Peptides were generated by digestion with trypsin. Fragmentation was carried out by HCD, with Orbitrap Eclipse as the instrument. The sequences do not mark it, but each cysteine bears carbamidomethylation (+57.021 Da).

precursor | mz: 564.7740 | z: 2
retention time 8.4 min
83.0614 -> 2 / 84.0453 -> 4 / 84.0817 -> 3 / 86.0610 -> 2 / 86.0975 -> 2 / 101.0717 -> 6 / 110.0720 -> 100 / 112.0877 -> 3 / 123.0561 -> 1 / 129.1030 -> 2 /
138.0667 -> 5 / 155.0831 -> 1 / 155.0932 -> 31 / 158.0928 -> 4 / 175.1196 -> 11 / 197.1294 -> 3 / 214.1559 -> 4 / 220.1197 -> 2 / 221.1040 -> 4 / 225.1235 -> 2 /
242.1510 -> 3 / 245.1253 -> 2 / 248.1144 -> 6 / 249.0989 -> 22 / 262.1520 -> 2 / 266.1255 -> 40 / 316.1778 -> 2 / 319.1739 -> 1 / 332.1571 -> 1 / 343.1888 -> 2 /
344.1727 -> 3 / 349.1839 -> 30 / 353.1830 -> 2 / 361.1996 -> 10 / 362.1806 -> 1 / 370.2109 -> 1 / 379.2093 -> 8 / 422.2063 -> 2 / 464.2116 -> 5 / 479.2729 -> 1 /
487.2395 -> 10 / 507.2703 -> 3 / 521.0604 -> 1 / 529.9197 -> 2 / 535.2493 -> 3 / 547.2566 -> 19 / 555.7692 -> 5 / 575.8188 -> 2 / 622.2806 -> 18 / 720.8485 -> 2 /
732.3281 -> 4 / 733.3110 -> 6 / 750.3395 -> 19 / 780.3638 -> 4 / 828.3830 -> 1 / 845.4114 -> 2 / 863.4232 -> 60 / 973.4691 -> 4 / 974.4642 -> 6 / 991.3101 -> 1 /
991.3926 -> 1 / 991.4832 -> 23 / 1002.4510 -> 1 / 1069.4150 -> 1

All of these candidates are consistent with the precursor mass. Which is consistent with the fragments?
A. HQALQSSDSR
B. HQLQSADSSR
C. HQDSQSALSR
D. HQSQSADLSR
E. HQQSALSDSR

B; HQLQSADSSR. Matched b and y ions per candidate: 6 for A, 13 for B, 5 for C, 5 for D and 6 for E.

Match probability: 99%
Peak identities: 110.0720 = imm H, 863.4232 = y8, 266.1255 = b2, 349.1839 = y3, 991.4832 = y9, 249.0989 = b2-NH3, 750.3395 = y7, 622.2806 = y6, 175.1196 = y1, 487.2395 = y9-H2O 2+, 361.1996 = b3-H2O, 379.2093 = b3, 974.4642 = y9-NH3, 101.0717 = imm Q, 733.3110 = y7-NH3, 248.1144 = b2-H2O, 555.7692 = precursor-H2O 2+, 464.2116 = y4, 780.3638 = b7, 84.0453 = imm Q-NH3, 158.0928 = y1-NH3, 973.4691 = y9-H2O, 732.3281 = y7-H2O, 214.1559 = internal QL-CO, 242.1510 = internal QL, 535.2493 = y5, 507.2703 = b4, 112.0877 = imm R-NH3, 86.0975 = imm L/I, 245.1253 = y2-NH3, 845.4114 = y8-H2O, 262.1520 = y2, 332.1571 = y3-NH3, 479.2729 = a4, 362.1806 = b3-NH3, 370.2109 = internal QLQ